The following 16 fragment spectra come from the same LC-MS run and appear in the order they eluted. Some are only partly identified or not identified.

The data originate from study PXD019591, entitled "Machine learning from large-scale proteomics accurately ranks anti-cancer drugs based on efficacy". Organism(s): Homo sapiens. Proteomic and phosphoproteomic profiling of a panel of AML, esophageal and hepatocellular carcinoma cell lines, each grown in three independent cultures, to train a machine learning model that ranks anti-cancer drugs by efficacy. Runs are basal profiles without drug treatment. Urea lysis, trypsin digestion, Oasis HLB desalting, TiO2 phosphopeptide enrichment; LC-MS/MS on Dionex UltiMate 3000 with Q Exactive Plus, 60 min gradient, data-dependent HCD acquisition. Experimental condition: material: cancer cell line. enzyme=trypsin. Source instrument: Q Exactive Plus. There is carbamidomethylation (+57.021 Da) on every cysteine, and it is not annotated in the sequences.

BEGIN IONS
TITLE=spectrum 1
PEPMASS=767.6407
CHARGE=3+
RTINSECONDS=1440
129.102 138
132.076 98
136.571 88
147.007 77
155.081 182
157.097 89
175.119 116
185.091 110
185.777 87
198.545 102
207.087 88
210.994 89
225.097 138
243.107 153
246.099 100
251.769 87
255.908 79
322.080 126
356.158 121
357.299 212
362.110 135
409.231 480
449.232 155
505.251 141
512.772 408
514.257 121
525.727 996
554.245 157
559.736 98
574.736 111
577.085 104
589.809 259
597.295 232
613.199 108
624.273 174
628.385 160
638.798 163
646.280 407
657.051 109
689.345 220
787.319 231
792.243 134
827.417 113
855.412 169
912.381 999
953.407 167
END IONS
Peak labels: [(175.12, "y1+"), (409.23, "y3+"), (787.32, "y6+"), (225.10, "b2+"), (624.27, "b6+"), (356.16, "b7++"), (912.38, "b9+"), (689.35, "y6-H3PO4+"), (953.41, "y8-H3PO4+"), (525.73, "y9-H3PO4++"), (554.25, "y10-H3PO4++"), (646.28, "y12-H3PO4++"), (207.09, "b2-H2O+"), (155.08, "int GP"), (157.10, "int PS-CO"), (185.09, "int PS"), (362.11, "int PPS[Phospho]")]
Leading candidate: HSTPSNSSNPSGPPS[Phospho]PNS[Phospho]PHR 95%
Calculated mass: 2299.9009 Da | Error: -0.3 ppm

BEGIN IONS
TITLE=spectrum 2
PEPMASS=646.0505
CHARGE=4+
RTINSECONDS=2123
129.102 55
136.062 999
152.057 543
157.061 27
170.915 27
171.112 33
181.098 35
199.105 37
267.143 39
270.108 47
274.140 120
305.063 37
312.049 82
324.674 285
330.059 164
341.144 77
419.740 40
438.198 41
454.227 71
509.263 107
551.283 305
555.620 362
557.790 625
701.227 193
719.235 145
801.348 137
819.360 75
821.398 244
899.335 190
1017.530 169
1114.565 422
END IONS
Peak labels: [(821.40, "y7+"), (1017.53, "y9+"), (509.26, "y9++"), (1114.57, "y10+"), (557.79, "y10++"), (555.62, "y16+++"), (305.06, "b2+"), (719.24, "b6+"), (701.23, "b6-H2O+"), (819.36, "b8-H3PO4+"), (899.34, "b8-H2O+"), (270.11, "int PGD"), (274.14, "int VSS"), (341.14, "int PGDA"), (438.20, "int PPGDA"), (454.23, "int PGDAL"), (551.28, "int PPGDAL")]
Leading candidate: HS[Phospho]PTSEPTPPGDALPPVSSPHTHR 90%
Calculated mass: 2580.1758 Da | Error: -1.1 ppm | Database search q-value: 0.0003

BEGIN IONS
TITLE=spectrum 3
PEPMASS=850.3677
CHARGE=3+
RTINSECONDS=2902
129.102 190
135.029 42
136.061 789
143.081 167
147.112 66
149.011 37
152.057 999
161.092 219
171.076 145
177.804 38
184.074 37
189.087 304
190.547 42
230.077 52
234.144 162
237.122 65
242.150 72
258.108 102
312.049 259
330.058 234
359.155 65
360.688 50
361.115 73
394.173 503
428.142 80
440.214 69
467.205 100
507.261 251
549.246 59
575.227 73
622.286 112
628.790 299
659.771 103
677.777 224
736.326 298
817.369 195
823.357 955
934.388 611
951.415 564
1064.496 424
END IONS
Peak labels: [(147.11, "y1+"), (234.14, "y2+"), (394.17, "y3+"), (507.26, "y4+"), (622.29, "y5+"), (736.33, "y6+"), (823.36, "y7+"), (951.42, "y8+"), (1064.50, "y9+"), (189.09, "b2+"), (677.78, "b12++"), (129.10, "y1-H2O+"), (934.39, "y8-NH3+"), (467.21, "y8-H2O++"), (171.08, "b2-H2O+"), (258.11, "b3-H2O+"), (359.16, "b4-H2O+"), (817.37, "b8-H3PO4+"), (628.79, "b12-H3PO4++"), (161.09, "a2+"), (230.08, "int ND"), (242.15, "int IQ"), (361.12, "int NDM"), (440.21, "int PLND")]
Leading candidate: STSTQKDS[Phospho]PLNDMIQSNDLCSK 85%; STS[Phospho]TQKDSPLNDMIQSNDLCSK 5%
Calculated mass: 2548.0822 Da | Error: -0.4 ppm | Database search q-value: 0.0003

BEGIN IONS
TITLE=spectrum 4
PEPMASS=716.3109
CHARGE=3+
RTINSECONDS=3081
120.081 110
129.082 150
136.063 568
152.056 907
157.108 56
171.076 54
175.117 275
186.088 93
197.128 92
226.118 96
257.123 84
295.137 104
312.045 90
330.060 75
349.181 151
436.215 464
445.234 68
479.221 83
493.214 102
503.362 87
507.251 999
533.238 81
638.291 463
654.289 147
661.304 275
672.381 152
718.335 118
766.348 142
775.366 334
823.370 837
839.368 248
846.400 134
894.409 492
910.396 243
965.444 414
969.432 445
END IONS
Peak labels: [(175.12, "y1+"), (349.18, "y3+"), (436.22, "y4+"), (507.25, "y5+"), (638.29, "y6+"), (766.35, "y7+"), (823.37, "y8+"), (894.41, "y9+"), (965.44, "y10+"), (157.11, "y1-H2O+"), (186.09, "int GQ"), (226.12, "int PQ"), (257.12, "int AGQ")]
Leading candidate: AM[Oxidation]TLS[Phospho]PQEEVAAGQMASSSR 80%; AM[Oxidation]T[Phospho]LSPQEEVAAGQMASSSR 10%

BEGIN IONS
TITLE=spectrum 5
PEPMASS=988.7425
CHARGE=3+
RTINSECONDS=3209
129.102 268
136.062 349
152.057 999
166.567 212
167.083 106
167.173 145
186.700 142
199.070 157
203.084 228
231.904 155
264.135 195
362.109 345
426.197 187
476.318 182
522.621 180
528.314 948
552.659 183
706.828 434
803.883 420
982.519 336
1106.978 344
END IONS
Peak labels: [(528.31, "y5+"), (982.52, "y9+"), (203.08, "b2+"), (129.10, "y1-H2O+"), (706.83, "y13-H3PO4++"), (803.88, "y15-H3PO4++"), (362.11, "int PPS[Phospho]")]
Leading candidate: MAESPCSPSGQQPPS[Phospho]PPS[Phospho]PDELPANVK 50%

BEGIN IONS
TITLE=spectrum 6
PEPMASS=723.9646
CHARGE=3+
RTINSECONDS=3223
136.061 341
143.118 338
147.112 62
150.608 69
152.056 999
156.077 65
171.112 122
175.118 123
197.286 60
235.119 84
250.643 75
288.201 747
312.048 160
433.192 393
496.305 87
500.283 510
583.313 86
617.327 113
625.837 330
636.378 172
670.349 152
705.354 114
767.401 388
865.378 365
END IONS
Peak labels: [(175.12, "y1+"), (288.20, "y2+"), (500.28, "y4+"), (250.64, "y4++"), (865.38, "y7+"), (433.19, "y7++"), (171.11, "b2+"), (583.31, "y5-H3PO4+"), (670.35, "y6-H3PO4+"), (767.40, "y7-H3PO4+"), (143.12, "a2+"), (235.12, "int PH")]
Leading candidate: GLPHWNSQS[Phospho]SMPST[Phospho]PDLR 35%; GLPHWNS[Phospho]QSSMPST[Phospho]PDLR 30%; GLPHWNSQSS[Phospho]MPST[Phospho]PDLR 15%

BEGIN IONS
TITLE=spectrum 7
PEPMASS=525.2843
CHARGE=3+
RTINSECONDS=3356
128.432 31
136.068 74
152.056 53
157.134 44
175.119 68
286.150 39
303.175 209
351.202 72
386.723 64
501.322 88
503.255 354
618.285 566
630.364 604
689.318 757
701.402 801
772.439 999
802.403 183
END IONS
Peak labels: [(175.12, "y1+"), (701.40, "y5+"), (351.20, "y5++"), (772.44, "y6+"), (386.72, "y6++"), (802.40, "b7+"), (286.15, "y4-NH3++")]
Leading candidate: MSRPSSRAIYLHR 90%
Calculated mass: 1572.8307 Da | Error: +0.2 ppm | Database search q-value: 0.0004

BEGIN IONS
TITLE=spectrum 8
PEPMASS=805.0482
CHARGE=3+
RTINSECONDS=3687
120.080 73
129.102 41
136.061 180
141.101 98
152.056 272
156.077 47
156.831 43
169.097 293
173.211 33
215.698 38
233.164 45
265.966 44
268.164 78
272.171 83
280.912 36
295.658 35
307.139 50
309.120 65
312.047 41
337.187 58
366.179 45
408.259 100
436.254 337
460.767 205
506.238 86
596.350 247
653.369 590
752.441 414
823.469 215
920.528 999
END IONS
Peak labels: [(272.17, "y2+"), (596.35, "y5+"), (653.37, "y6+"), (752.44, "y7+"), (823.47, "y8+"), (920.53, "y9+"), (460.77, "y9++"), (169.10, "b2-H3PO4+"), (436.25, "b5-H3PO4+"), (268.16, "int PGL")]
Leading candidate: VS[Phospho]PGLPS[Phospho]PNLENGAPAVGPVQPR 90%
Calculated mass: 2412.1240 Da | Error: -0.5 ppm | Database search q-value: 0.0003

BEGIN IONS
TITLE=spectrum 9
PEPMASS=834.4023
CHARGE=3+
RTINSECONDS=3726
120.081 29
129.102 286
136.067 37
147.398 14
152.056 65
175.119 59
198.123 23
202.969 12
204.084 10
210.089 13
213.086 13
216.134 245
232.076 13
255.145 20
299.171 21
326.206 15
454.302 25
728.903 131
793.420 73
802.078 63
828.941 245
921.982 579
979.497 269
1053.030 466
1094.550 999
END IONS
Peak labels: [(175.12, "y1+"), (728.90, "y12++"), (793.42, "y13++"), (828.94, "y14++"), (921.98, "y15++"), (979.50, "y16++"), (1053.03, "y17++"), (216.13, "b2+"), (1094.55, "y18-H3PO4++"), (198.12, "b2-H2O+"), (299.17, "b3-H3PO4+"), (120.08, "immonium F")]
Leading candidate: SKT[Phospho]FDWAEFRPIQQALAQER 90%
Calculated mass: 2500.1900 Da | Error: -2.0 ppm | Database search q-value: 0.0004

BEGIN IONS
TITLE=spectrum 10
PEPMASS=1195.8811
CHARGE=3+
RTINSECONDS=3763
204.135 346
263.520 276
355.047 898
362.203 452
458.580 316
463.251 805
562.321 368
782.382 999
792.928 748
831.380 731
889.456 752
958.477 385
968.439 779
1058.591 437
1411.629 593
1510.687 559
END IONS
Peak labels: [(204.14, "y2+"), (362.20, "y4+"), (463.25, "y5+"), (562.32, "y6+"), (889.46, "y9+"), (831.38, "y15++"), (968.44, "b9+"), (1411.63, "b13+"), (1510.69, "b14+"), (958.48, "y10-H3PO4+"), (782.38, "y15-H3PO4++")]
Leading candidate: GISEDSHLESLQDVGQSAAPTFM[Oxidation]IS[Phospho]PETVTGTGK 90%
Calculated mass: 3584.6230 Da | Error: -0.4 ppm

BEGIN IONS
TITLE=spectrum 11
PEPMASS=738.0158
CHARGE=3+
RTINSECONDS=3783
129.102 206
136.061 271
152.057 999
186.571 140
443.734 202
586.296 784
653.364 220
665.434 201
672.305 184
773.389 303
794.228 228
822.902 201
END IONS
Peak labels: [(586.30, "y5+"), (773.39, "b7+")]
Leading candidate: TM[Oxidation]SPIQVLAVTGSASS[Phospho]PEQGR 35%; TM[Oxidation]SPIQVLAVTGSAS[Phospho]SPEQGR 10%; TM[Oxidation]SPIQVLAVTGS[Phospho]ASSPEQGR 5%

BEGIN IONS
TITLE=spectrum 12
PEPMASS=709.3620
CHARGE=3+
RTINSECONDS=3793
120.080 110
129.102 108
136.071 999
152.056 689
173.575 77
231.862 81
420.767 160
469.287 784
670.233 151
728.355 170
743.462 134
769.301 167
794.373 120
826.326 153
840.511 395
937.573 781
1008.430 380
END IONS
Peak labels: [(743.46, "y7+"), (840.51, "y8+"), (420.77, "y8++"), (937.57, "y9+"), (469.29, "y9++"), (670.23, "b5+"), (769.30, "b6+"), (826.33, "b7+"), (129.10, "y1-H2O+"), (728.36, "b7-H3PO4+"), (1008.43, "b9-H2O+")]
Leading candidate: RTS[Phospho]NMVGLSYPPAVIEALK 60%; RT[Phospho]SNMVGLSYPPAVIEALK 30%

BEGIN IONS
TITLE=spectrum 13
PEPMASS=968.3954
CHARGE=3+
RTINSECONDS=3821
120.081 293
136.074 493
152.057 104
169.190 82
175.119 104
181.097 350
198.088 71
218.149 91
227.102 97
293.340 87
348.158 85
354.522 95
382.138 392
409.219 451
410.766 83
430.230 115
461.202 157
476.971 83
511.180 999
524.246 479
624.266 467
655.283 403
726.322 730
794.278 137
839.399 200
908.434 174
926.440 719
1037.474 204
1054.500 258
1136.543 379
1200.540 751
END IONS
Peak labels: [(175.12, "y1+"), (409.22, "y3+"), (524.25, "y4+"), (655.28, "y5+"), (726.32, "y6+"), (839.40, "y7+"), (926.44, "y8+"), (1054.50, "y9+"), (908.43, "y8-H2O+"), (1037.47, "y9-NH3+"), (227.10, "int PE"), (348.16, "int M[Oxidation]SI"), (120.08, "immonium F")]
Leading candidate: SEQSSM[Oxidation]SIEFGQES[Phospho]PEQSLAMDFSR 50%; S[Phospho]EQSSM[Oxidation]SIEFGQESPEQSLAMDFSR 10%; SEQS[Phospho]SM[Oxidation]SIEFGQESPEQSLAMDFSR 10%; SEQSS[Phospho]M[Oxidation]SIEFGQESPEQSLAMDFSR 10%

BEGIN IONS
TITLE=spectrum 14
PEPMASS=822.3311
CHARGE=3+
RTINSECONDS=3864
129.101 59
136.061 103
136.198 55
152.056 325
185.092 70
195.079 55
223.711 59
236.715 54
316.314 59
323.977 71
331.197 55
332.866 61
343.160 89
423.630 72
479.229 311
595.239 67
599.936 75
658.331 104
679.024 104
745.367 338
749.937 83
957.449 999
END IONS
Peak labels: [(658.33, "y6+"), (745.37, "y7+"), (957.45, "y9+"), (479.23, "y9++"), (129.10, "y1-H2O+"), (185.09, "int SP"), (343.16, "int IDN")]
Leading candidate: NS[Phospho]TLS[Phospho]DSGMIDNLPDSPDEVAK 15%; NS[Phospho]TLSDS[Phospho]GMIDNLPDSPDEVAK 15%; NSTLS[Phospho]DS[Phospho]GMIDNLPDSPDEVAK 10%; NS[Phospho]T[Phospho]LSDSGMIDNLPDSPDEVAK 5%

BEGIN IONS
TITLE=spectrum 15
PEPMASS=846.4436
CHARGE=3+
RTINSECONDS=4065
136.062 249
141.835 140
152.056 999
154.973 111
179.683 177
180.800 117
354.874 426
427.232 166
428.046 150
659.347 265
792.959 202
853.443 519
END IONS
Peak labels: [(659.35, "y6+"), (853.44, "y8+"), (427.23, "y8++")]
Leading candidate: NLPPLPSLPPPPLPSS[Phospho]PPPSSVNR 35%; NLPPLPS[Phospho]LPPPPLPSSPPPSSVNR 15%; NLPPLPSLPPPPLPS[Phospho]SPPPSSVNR 10%

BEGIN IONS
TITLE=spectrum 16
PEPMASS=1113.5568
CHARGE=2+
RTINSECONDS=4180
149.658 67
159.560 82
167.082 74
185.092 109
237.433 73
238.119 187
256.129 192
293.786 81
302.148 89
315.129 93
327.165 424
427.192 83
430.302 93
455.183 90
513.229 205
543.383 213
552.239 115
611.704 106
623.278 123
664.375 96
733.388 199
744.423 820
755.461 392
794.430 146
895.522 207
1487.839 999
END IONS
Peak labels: [(430.30, "y4+"), (543.38, "y5+"), (755.46, "y7+"), (315.13, "b4+"), (895.52, "y9-H3PO4+"), (1487.84, "y15-H3PO4+"), (744.42, "y15-H3PO4++"), (552.24, "b7-H2O+"), (623.28, "b8-H2O+"), (167.08, "int PS-H2O"), (185.09, "int PS"), (238.12, "int APS-H2O"), (256.13, "int APS"), (327.17, "int APSA")]
Leading candidate: ADGAPSAAPPDGLLAS[Phospho]PDLGLLK 90%
Calculated mass: 2225.0981 Da | Error: +0.4 ppm